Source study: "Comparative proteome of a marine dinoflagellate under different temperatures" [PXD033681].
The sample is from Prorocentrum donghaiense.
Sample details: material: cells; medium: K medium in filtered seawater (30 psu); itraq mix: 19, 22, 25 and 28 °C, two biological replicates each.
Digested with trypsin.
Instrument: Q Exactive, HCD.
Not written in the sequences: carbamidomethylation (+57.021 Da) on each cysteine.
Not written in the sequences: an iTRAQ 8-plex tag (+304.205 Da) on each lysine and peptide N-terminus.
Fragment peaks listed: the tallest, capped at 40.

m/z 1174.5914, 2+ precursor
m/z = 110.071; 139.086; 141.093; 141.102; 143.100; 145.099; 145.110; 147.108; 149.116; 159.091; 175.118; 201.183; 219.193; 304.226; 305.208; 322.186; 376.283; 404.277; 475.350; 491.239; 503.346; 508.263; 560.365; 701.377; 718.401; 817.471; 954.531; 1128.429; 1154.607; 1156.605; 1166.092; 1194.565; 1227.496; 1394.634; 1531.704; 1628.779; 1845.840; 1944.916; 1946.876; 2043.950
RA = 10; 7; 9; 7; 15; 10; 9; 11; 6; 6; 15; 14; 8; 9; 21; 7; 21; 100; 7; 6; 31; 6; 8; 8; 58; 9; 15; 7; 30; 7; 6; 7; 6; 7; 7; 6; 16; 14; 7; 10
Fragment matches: 175.118 = y1, 322.186 = y2, 508.263 = y3, 718.401 = y5, 817.471 = y6, 954.531 = y7, 1154.607 = y9, 1628.779 = y15, 1845.840 = y17, 1944.916 = y18, 404.277 = b1, 503.346 = b2, 560.365 = b3, 1194.565 = b10, 1394.634 = b12, 1531.704 = b13, 491.239 = y3-NH3, 701.377 = y5-NH3, 376.283 = a1, 475.350 = a2, 1166.092 = precursor-NH3++, 110.071 = immonium H, 159.091 = immonium W
Best candidate: VVGCSGGTGDAEHVPLWFR, near certain
Theoretical neutral mass: 2347.1686 Da
Precursor mass error: -0.2 ppm
Bonds covered: 11 of 18
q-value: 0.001
Order not fixed by the main ion series: S5-D10, A11-E12, P15-L16